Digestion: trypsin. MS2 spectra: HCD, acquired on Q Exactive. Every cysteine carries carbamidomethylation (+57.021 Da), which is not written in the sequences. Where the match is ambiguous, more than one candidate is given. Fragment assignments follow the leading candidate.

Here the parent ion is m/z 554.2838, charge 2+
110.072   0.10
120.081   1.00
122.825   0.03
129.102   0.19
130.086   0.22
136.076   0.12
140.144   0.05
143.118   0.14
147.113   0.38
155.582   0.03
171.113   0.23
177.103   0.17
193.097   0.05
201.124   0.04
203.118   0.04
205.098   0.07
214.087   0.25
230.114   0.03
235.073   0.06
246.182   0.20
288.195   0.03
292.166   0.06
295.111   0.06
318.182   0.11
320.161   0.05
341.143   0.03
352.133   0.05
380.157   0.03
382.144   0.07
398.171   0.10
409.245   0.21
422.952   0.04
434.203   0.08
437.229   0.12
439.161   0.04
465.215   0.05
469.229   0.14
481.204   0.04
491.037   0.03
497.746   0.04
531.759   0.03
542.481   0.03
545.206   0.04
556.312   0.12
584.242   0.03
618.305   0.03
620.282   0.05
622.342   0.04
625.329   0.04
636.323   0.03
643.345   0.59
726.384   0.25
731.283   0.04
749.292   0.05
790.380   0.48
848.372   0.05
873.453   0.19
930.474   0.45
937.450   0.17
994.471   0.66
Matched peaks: F immonium = 120.081; y8+ = 994.471; y6+ = 790.380; y1+ = 147.113; b2+ = 171.113; y1-NH3+ = 130.086; y2+ = 246.182; y1-H2O+ = 129.102; y7+ = 937.450; GF-CO internal = 177.103; a2+ = 143.118; y7++ = 469.229; b3+ = 318.182; GF internal = 205.098; FM[Dioxidation]SF internal = 545.206
Leading candidate: LGFM[Dioxidation]SFFVK - probable
Chemical formula: C54H78N10O13S | Calculated mass: 1106.5471 Da | Error: +5.4 ppm | Explained intensity: 52% | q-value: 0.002 | Observed mass: 1106.553 Da | Residues whose order the peaks leave open: M4-F7